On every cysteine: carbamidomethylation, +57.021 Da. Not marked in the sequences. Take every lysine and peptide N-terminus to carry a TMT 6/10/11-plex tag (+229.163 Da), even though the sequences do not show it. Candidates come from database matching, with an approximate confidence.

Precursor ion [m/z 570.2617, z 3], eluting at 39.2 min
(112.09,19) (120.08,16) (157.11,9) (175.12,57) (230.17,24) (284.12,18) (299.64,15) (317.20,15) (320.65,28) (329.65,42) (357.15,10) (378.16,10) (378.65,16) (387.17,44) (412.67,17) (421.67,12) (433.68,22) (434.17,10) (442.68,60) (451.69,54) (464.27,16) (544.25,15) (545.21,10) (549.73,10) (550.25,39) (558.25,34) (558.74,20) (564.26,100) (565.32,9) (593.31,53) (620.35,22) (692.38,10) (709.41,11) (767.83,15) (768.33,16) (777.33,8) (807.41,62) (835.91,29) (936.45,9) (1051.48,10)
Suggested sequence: SFEVDEDGFLQR, carrying a calcium ion in place of two protons (+37.947 Da) at an undetermined site, probability 90%
From protein: Sulfite reductase (tusE, A0A6P1ZFL0); Residues: 10-21
Explained peaks:
- 564.26: prec-H2O³⁺
- 807.41: b5
- 442.68: y7-H2O²⁺
- 175.12: y1
- 451.69: y7²⁺
- 593.31: b3
- 387.17: y6²⁺
- 230.17: whole tag
- 620.35: y5
- 558.74: y9²⁺
- 112.09: immonium R-NH3
- 378.65: y6-NH3²⁺
- 464.27: b2
- 120.08: immonium F
- 317.20: b1
- 378.16: y6-H2O²⁺
- 692.38: b4
- 549.73: y9-H2O²⁺
- 565.32: a3
- 936.45: b6
- 157.11: y1-H2O

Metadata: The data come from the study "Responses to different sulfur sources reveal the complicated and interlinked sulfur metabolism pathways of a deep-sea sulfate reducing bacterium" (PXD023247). The sample is from Oceanidesulfovibrio marinus. Sample details: run type: fraction series; strain: CS1; material: cells. The proteins underwent trypsin digestion. Fragmentation was carried out by HCD, with Q Exactive Plus as the instrument.